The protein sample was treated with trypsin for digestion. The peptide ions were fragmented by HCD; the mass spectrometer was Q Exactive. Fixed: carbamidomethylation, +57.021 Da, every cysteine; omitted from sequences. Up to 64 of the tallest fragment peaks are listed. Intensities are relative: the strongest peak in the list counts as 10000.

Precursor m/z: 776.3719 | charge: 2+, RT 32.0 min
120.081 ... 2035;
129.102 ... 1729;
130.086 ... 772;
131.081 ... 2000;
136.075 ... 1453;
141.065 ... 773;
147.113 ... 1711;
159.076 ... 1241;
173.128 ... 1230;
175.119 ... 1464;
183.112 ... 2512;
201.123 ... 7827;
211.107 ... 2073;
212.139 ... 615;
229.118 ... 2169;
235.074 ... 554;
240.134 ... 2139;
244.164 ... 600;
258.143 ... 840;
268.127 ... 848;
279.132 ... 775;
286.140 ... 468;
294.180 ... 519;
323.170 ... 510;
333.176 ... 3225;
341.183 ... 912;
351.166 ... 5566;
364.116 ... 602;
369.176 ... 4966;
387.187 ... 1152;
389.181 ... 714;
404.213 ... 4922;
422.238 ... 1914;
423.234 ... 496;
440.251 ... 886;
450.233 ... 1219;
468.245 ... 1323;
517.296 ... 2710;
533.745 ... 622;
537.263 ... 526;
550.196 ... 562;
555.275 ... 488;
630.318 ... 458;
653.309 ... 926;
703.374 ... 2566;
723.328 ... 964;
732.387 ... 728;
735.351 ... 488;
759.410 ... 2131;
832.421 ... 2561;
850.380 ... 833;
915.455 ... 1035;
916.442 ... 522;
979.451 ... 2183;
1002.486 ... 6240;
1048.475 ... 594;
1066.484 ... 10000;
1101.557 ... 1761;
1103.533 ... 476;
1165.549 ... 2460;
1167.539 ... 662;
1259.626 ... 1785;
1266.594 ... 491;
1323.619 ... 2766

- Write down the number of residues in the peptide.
  The peptide is 14 residues long.

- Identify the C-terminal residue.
  Lysine, i.e. K.

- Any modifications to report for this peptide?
  Yes, list oxidation on M7.

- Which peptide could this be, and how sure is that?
  EVGTVSM(+15.99)EWLAGEK (99%)

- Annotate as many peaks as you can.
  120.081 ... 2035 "unknown";
129.102 ... 1729 "y1-H2O";
130.086 ... 772 "y1-NH3";
131.081 ... 2000 "internal-GT-CO";
136.075 ... 1453 "unknown";
141.065 ... 773 "internal-GT-H2O";
147.113 ... 1711 "y1";
159.076 ... 1241 "internal-GT";
173.128 ... 1230 "unknown";
175.119 ... 1464 "unknown";
183.112 ... 2512 "unknown";
201.123 ... 7827 "a2";
211.107 ... 2073 "b2-H2O";
212.139 ... 615 "unknown";
229.118 ... 2169 "b2";
235.074 ... 554 "internal-SM(+15.99)";
240.134 ... 2139 "unknown";
244.164 ... 600 "unknown";
258.143 ... 840 "a3";
268.127 ... 848 "b3-H2O";
279.132 ... 775 "unknown";
286.140 ... 468 "b3";
294.180 ... 519 "unknown";
323.170 ... 510 "unknown";
333.176 ... 3225 "y3";
341.183 ... 912 "unknown";
351.166 ... 5566 "unknown";
364.116 ... 602 "internal-SM(+15.99)E";
369.176 ... 4966 "b4-H2O";
387.187 ... 1152 "b4";
389.181 ... 714 "unknown";
404.213 ... 4922 "y4";
422.238 ... 1914 "unknown";
423.234 ... 496 "unknown";
440.251 ... 886 "unknown";
450.233 ... 1219 "unknown";
468.245 ... 1323 "b5-H2O";
517.296 ... 2710 "y5";
533.745 ... 622 "y9(2+)";
537.263 ... 526 "unknown";
550.196 ... 562 "internal-SM(+15.99)EW";
555.275 ... 488 "b6-H2O";
630.318 ... 458 "unknown";
653.309 ... 926 "y12-H2O(2+)";
703.374 ... 2566 "y6";
723.328 ... 964 "unknown";
732.387 ... 728 "unknown";
735.351 ... 488 "unknown";
759.410 ... 2131 "unknown";
832.421 ... 2561 "y7";
850.380 ... 833 "unknown";
915.455 ... 1035 "y8-CH4SO";
916.442 ... 522 "unknown";
979.451 ... 2183 "y8";
1002.486 ... 6240 "y9-CH4SO";
1048.475 ... 594 "y9-H2O";
1066.484 ... 10000 "y9";
1101.557 ... 1761 "y10-CH4SO";
1103.533 ... 476 "unknown";
1165.549 ... 2460 "y10";
1167.539 ... 662 "unknown";
1259.626 ... 1785 "y12-CH4SO";
1266.594 ... 491 "y11";
1323.619 ... 2766 "y12"

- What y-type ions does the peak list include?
  y1, y3, y4, y5, y6, y7, y8, y9, y10, y11 and y12.

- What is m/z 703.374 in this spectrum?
  m/z 703.374 is due to y6, that is, the last 6 residues (WLAGEK), charge 1+.

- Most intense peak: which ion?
  The peak at m/z 1066.484 is the ion y9, which here means the last 9 residues (SMEWLAGEK), charge 1+.